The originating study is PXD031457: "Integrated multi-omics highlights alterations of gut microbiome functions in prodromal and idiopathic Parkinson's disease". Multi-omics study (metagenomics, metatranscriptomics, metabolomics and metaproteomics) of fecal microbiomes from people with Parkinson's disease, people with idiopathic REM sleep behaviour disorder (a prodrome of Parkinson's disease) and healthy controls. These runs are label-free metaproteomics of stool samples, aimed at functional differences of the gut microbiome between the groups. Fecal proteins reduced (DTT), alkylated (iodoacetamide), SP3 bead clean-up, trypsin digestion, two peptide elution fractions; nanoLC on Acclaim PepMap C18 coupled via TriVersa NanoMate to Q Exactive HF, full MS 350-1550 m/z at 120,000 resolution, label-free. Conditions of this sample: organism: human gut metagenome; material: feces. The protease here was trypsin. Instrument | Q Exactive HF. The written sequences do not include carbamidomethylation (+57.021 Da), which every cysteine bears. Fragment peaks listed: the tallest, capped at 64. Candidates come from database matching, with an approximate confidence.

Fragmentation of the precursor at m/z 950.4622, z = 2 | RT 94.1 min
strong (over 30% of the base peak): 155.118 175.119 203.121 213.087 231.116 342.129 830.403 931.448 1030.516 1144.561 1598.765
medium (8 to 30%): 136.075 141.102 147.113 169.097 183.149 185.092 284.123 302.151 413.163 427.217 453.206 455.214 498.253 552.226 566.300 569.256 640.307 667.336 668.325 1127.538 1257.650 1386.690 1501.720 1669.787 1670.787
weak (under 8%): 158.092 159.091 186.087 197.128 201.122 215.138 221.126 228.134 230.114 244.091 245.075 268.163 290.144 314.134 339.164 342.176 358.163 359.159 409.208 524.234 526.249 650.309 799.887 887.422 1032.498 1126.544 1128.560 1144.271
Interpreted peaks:
136.08,Imm-Y
141.10,AP-CO internal
158.09,y1-NH3
169.10,AP internal
175.12,y1
185.09,PD-CO internal
197.13,TL-H2O internal
201.12,VT internal
203.12,a2
213.09,PD internal
215.14,TL internal
228.13,IN internal
231.12,b2
245.08,DE internal
284.12,APD internal
290.14,y2
302.15,b3
342.13,PDE internal
358.16,DEI internal
413.16,APDE internal
453.21,y3
455.21,PDEI internal
566.30,y4
569.26,PDEIN internal
650.31,y5-NH3
667.34,y5
668.33,PDEINV internal
799.89,y13^2
830.40,y6
931.45,y7
1030.52,y8
1126.54,y9-H2O
1127.54,y9-NH3
1144.56,y9
1257.65,y10
1386.69,y11
1501.72,y12
1598.77,y13
1669.79,y14
1670.79,y14 13C
Peptide call: VMAPDEINVTYTLYDR
Assignment confidence: high
Precursor error: +0.8 ppm; Intensity explained: 84%; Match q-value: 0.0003; Order taken from the database: V1-M2